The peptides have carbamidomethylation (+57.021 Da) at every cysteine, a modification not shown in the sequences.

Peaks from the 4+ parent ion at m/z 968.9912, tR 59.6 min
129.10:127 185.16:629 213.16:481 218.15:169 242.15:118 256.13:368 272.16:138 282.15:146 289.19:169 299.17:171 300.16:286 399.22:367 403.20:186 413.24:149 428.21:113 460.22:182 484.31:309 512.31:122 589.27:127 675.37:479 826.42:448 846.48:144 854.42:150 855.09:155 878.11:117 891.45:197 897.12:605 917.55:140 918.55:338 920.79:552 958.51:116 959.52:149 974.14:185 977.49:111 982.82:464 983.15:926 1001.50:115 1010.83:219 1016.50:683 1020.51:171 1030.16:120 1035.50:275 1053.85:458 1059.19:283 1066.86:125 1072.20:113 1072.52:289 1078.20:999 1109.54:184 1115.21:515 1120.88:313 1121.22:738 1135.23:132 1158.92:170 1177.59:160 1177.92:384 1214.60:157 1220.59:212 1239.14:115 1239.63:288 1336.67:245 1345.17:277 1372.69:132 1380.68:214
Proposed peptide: LVEGLQGQTWAPDWVEELREADRQKEQTFREK as its M+1 isotope
Reliability: highly likely
Formula: C170H263N49O55; Taxon: Homo sapiens; Order not shown by the fragments: L1-V2, P12-D13, W14-D22, R23-K32
Ions assigned:
129.10 127 y1-H2O
185.16 629 a2
213.16 481 b2
218.15 169 ?
242.15 118 int(LQ)
256.13 368 ?
272.16 138 ?
282.15 146 int(EGL-H2O)
289.19 169 ?
299.17 171 int(GLQ)
300.16 286 int(EGL)
399.22 367 b4
403.20 186 ?
413.24 149 ?
428.21 113 int(EGLQ)
460.22 182 ?
484.31 309 a5
512.31 122 b5
589.27 127 ?
675.37 479 y10++
826.42 448 y19+++
846.48 144 ?
854.42 150 ?
855.09 155 ?
878.11 117 ?
891.45 197 ?
897.12 605 y21+++
917.55 140 ?
918.55 338 ?
920.79 552 y22+++
958.51 116 y15-H2O++
959.52 149 ?
974.14 185 ?
977.49 111 ?
982.82 464 y23+++
983.15 926 y23+++ 13C
1001.50 115 ?
1010.83 219 ?
1016.50 683 y24+++
1020.51 171 ?
1030.16 120 ?
1035.50 275 ?
1053.85 458 ?
1059.19 283 y25+++
1066.86 125 ?
1072.20 113 ?
1072.52 289 ?
1078.20 999 y26+++
1109.54 184 ?
1115.21 515 ?
1120.88 313 y27+++
1121.22 738 y27+++ 13C
1135.23 132 ?
1158.92 170 ?
1177.59 160 y29+++
1177.92 384 y29+++ 13C
1214.60 157 ?
1220.59 212 y30+++
1239.14 115 y19++
1239.63 288 y19++ 13C
1336.67 245 y21-NH3++
1345.17 277 y21++
1372.69 132 ?
1380.68 214 y22++

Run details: The sample comes from Homo sapiens. The sample: clinical group: histologically normal; time: fetal; material: ovary; extract: basic reversed-phase peptide fractionation; method: basic reversed-phase fractionation, LTQ Orbitrap Elite; fraction: 16. The protease here was trypsin. Fragmentation type: HCD.